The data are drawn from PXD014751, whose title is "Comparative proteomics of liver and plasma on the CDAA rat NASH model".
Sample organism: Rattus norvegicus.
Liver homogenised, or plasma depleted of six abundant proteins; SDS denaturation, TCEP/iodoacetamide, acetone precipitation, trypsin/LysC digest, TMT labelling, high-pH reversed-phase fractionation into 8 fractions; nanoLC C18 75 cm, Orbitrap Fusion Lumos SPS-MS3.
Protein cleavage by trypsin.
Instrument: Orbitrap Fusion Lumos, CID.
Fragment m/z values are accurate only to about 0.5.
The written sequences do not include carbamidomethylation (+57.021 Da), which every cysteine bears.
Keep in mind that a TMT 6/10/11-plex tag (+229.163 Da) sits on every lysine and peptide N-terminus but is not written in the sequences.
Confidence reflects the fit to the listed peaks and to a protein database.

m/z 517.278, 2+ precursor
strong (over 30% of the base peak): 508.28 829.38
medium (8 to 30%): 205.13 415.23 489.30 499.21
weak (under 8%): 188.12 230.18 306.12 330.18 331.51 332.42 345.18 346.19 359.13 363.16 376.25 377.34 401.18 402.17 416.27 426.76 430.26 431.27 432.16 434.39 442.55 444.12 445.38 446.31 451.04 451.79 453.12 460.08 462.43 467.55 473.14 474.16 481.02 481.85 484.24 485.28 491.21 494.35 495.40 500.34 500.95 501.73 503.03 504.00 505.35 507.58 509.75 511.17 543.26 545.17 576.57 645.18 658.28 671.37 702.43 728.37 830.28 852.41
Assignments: y1 +W (205.13), y3 +GT (363.16), y4 +Q (491.21), b3 +EAI (543.26), b4 +Q (671.37), b5 +G (728.37), b6 +T (829.38), y3-18 (345.18), y4-18 (473.14), y6-17 (658.28), precursor-18^2+ (508.28), b6 13C (830.28)
Candidate: EAIQGTW - 99%
Share of listed intensity explained: 55%
Cleavages seen: 4 of 6
Protein match: Hermansky-Pudlak syndrome 5 protein homolog (Saa4, Q7TMC3)
Measured neutral mass: 1032.541 Da
Specificity: one end was not made by the enzyme
Order taken from the database: E1-I3